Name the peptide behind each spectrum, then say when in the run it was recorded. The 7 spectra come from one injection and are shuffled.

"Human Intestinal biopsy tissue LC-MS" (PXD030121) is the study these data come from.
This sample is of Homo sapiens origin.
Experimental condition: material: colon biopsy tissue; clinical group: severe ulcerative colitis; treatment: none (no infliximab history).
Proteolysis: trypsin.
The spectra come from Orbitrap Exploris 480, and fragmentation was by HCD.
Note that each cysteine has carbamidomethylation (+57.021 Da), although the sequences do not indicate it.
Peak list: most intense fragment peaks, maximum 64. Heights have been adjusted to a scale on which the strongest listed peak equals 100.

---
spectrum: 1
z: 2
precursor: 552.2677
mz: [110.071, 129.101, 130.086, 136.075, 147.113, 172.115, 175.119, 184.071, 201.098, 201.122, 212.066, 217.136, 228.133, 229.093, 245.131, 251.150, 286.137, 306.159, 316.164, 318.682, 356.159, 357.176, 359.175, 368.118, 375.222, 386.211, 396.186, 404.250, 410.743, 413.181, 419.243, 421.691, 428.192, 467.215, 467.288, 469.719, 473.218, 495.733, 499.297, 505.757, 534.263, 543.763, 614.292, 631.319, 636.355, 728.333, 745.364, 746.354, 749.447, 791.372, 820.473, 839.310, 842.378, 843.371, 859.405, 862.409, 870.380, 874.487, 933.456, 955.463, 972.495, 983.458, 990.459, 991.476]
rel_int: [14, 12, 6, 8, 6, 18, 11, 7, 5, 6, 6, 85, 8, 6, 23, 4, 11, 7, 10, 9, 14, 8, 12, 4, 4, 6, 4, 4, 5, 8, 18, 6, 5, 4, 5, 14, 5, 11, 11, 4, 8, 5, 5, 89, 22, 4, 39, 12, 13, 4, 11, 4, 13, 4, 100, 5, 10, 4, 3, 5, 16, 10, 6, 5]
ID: MLNNPDIMR
Assignment confidence: near certain, 99%
Interpreted peaks: 175.119 y1, 201.098 internal NN-CO, 217.136 a2, 228.133 internal LN, 229.093 internal NN, 245.131 b2, 306.159 y2, 316.164 y5++, 359.175 b3, 419.243 y3, 421.691 y7-NH3++, 473.218 b4, 534.263 y4, 543.763 p-NH3++, 614.292 y5-NH3, 631.319 y5, 728.333 y6-NH3, 745.364 y6, 842.378 y7-NH3, 859.405 y7, 955.463 y8-NH3, 972.495 y8
RT: 30.3 min

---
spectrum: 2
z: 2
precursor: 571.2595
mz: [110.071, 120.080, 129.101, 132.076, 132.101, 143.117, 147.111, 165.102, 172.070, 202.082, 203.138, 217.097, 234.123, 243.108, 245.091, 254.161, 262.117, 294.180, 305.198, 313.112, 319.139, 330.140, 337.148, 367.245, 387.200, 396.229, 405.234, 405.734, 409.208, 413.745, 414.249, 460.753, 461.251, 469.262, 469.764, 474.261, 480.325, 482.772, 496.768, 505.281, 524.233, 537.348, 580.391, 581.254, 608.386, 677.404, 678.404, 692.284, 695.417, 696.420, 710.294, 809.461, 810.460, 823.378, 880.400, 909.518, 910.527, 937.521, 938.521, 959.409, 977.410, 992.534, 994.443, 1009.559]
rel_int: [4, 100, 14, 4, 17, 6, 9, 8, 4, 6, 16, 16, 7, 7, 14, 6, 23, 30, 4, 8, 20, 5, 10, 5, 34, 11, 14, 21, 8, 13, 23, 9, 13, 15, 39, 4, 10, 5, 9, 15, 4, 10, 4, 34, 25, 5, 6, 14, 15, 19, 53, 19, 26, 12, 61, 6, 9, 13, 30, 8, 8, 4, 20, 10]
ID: FNGLEGDDFK
Assignment confidence: near certain, 99%
Interpreted peaks: 120.080 imm. F, 129.101 y1-H2O, 147.111 y1, 172.070 internal NG, 234.123 a2, 245.091 b2-NH3, 262.117 b2, 294.180 y2, 319.139 b3, 409.208 y3, 524.233 y4, 581.254 y5, 692.284 y6-H2O, 710.294 y6, 823.378 y7, 880.400 y8, 994.443 y9
RT: 32.8 min

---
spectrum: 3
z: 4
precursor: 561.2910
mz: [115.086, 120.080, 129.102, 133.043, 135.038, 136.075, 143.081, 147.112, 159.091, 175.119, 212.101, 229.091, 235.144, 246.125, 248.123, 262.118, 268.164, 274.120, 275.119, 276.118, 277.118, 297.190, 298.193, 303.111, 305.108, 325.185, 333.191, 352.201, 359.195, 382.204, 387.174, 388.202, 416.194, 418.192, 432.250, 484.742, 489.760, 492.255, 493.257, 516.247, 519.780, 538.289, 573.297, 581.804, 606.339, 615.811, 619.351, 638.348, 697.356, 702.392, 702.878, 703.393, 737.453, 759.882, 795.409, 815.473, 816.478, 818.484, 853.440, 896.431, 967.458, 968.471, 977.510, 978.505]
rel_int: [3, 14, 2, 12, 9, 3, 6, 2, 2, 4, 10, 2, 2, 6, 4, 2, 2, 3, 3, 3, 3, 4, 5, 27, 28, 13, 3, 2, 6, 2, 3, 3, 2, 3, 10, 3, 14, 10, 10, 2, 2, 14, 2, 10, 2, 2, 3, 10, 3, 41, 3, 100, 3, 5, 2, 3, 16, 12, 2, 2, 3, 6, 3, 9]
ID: GPIAQWADGAISPN[Deamidated]GHRPQLR
Assignment confidence: near certain, 98%
Interpreted peaks: 159.091 imm. W, 175.119 y1, 268.164 b3, 359.195 y9+++, 388.202 y10+++, 432.250 y7++, 489.760 y8++, 538.289 y9++, 573.297 y10-NH3++, 581.804 y10++, 638.348 y11++, 759.882 y14++, 795.409 y15++, 896.431 b9, 967.458 b10, 978.505 y8
RT: 46.4 min

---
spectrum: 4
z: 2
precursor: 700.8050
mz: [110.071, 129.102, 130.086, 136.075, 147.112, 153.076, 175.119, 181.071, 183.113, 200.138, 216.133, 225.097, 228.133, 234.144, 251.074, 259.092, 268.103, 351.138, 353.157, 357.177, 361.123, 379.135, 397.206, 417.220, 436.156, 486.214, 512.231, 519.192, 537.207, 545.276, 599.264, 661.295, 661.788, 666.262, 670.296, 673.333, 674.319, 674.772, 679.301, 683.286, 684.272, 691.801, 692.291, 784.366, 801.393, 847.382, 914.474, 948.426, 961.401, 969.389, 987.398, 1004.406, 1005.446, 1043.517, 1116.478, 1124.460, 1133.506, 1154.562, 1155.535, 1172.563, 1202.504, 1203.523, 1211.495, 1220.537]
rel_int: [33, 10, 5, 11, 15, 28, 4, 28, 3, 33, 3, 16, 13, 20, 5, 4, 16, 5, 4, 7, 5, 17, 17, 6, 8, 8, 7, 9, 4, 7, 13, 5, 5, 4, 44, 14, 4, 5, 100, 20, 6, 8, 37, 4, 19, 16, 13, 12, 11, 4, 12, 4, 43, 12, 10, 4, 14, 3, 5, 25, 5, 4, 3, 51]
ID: [Carbamyl]-HSQGTFTSDYSK
Assignment confidence: very likely, 90%
Interpreted peaks: 110.071 imm. H, 129.102 y1-H2O, 130.086 y1-NH3, 136.075 imm. Y, 147.112 y1, 153.076 a1, 181.071 b1, 216.133 y2-H2O, 234.144 y2, 268.103 b2, 379.135 b3-NH3, 397.206 y3, 436.156 b4-NH3, 512.231 y4, 537.207 b5-NH3, 599.264 y5, 683.286 b6-H2O, 684.272 b6-NH3, 691.801 p-H2O++, 692.291 p-NH3++, 847.382 y7, 948.426 y8, 1004.406 b9, 1005.446 y9, 1116.478 y10-NH3, 1133.506 y10, 1220.537 y11
RT: 13.4 min

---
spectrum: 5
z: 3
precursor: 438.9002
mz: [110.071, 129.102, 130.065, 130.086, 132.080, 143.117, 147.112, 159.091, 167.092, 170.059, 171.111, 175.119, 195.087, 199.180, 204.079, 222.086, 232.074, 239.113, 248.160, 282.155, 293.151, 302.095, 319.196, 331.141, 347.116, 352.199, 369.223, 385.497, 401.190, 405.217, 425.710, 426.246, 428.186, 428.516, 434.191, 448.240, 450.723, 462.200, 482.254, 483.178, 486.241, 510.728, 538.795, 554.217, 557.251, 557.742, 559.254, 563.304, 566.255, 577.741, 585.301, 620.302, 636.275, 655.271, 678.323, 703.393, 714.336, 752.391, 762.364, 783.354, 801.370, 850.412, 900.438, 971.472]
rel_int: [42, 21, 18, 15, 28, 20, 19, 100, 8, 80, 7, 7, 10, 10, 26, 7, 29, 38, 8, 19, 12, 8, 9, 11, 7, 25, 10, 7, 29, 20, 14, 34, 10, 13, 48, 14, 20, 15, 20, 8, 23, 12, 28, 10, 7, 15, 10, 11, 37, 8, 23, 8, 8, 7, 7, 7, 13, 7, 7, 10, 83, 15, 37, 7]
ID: THLLTADHGPPR
Assignment confidence: near certain, 99%
Interpreted peaks: 110.071 imm. H, 175.119 y1, 239.113 b2, 282.155 y5++, 352.199 b3, 369.223 y3, 405.217 y11+++, 425.710 y8++, 426.246 y4, 482.254 y9++, 538.795 y10++, 563.304 y5, 678.323 y6, 752.391 b7, 850.412 y8
RT: 10.9 min

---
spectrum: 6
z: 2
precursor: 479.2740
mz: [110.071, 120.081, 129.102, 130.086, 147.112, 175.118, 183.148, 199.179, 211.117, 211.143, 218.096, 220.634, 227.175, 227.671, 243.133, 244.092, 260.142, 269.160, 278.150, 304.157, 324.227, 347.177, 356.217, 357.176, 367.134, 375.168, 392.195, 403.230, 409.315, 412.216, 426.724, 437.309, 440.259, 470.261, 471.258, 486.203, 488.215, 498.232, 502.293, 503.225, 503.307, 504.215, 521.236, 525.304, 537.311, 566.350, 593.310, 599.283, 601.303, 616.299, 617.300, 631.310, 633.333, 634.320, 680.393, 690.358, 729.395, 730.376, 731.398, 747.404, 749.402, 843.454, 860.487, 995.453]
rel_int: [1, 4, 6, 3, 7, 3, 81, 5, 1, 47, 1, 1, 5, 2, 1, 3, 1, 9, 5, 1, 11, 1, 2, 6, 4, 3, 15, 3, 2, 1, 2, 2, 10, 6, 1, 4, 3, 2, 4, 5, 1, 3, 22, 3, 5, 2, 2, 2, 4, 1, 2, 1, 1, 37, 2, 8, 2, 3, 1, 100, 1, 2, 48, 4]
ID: PLLIENMK
Assignment confidence: near certain, 99%
Interpreted peaks: 129.102 y1-H2O, 130.086 y1-NH3, 147.112 y1, 183.148 a2, 199.179 internal LL-CO, 211.143 b2, 227.175 internal LL, 243.133 internal IE, 244.092 internal EN, 260.142 y2-H2O, 278.150 y2, 324.227 b3, 356.217 internal LIE, 357.176 internal IEN, 375.168 y3-NH3, 392.195 y3, 409.315 a4, 437.309 b4, 470.261 internal LIEN, 488.215 internal IENM, 503.225 y4-H2O, 504.215 y4-NH3, 521.236 y4, 566.350 b5, 617.300 y5-NH3, 634.320 y5, 680.393 b6, 729.395 y6-H2O, 730.376 y6-NH3, 747.404 y6, 843.454 y7-NH3, 860.487 y7
RT: 76.3 min

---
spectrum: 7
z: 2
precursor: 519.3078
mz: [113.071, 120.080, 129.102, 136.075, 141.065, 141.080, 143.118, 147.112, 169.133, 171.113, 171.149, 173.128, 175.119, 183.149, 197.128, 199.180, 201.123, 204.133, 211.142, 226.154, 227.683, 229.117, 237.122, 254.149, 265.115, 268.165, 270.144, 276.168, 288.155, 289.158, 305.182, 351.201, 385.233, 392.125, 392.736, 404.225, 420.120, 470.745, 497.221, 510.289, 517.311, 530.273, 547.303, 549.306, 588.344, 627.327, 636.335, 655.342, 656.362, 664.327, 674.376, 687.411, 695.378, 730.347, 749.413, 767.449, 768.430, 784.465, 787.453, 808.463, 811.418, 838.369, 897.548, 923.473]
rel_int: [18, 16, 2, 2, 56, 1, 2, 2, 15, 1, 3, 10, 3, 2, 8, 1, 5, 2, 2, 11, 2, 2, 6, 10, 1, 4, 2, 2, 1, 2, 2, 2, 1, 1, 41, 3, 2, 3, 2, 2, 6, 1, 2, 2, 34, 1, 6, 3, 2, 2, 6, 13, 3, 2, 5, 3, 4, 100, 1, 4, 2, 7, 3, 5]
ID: [Carbamyl]-PLPVALQTR
Assignment confidence: very likely, 85%
Interpreted peaks: 113.071 a1, 141.065 b1, 143.118 internal VA-CO, 169.133 internal PV-CO, 171.113 internal VA, 175.119 y1, 183.149 internal LP-CO, 197.128 internal PV, 211.142 internal LP, 226.154 a2, 254.149 b2, 268.165 internal PVA, 276.168 y2, 351.201 b3, 392.736 y7++, 404.225 y3, 517.311 y4, 588.344 y5, 687.411 y6, 784.465 y7, 897.548 y8
RT: 66.6 min